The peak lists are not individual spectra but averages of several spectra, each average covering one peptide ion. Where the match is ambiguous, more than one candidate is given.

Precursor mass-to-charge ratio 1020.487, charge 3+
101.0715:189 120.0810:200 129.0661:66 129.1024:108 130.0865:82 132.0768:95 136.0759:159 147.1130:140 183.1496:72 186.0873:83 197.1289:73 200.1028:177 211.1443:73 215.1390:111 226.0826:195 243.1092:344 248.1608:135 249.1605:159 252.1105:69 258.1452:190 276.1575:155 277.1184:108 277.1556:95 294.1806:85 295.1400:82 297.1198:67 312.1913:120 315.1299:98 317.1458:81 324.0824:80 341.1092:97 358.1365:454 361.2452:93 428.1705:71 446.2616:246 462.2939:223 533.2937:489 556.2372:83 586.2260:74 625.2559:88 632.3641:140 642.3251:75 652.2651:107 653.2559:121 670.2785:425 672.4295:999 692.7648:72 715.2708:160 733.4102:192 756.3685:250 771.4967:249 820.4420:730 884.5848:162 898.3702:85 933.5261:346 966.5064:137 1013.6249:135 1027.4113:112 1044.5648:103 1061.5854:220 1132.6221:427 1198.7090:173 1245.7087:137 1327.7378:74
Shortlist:
* NQDPTNPMENN(+0.98)ELTSQLAQISTVSGIEK (55%)
* NQDPTNPMEN(+0.98)NELTSQLAQISTVSGIEK (45%)
Localization is not certain.
Species: Escherichia coli
Interpreted peaks (first sequence): imm. Q at 101.0715, y1-18 at 129.1024, y1-17 at 130.0865, y1 at 147.1130, LT-18 internal at 197.1289, AQ internal at 200.1028, LT internal at 215.1390, b2-17 at 226.0826, b2 at 243.1092, y2-18 at 258.1452, y2 at 276.1575, TSQ internal at 317.1458, b3-17 at 341.1092, b3 at 358.1365, y4 at 446.2616, y5 at 533.2937, b5 at 556.2372, y6 at 632.3641, b6-18 at 652.2651, b6-17 at 653.2559, b6 at 670.2785, y7 at 733.4102, y8 at 820.4420, b8 at 898.3702, y9 at 933.5261, b9 at 1027.4113, y10-17 at 1044.5648, y10 at 1061.5854, y11 at 1132.6221, y12 at 1245.7087

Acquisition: Sample organism: Escherichia coli. The technique used to fragment the peptides was HCD.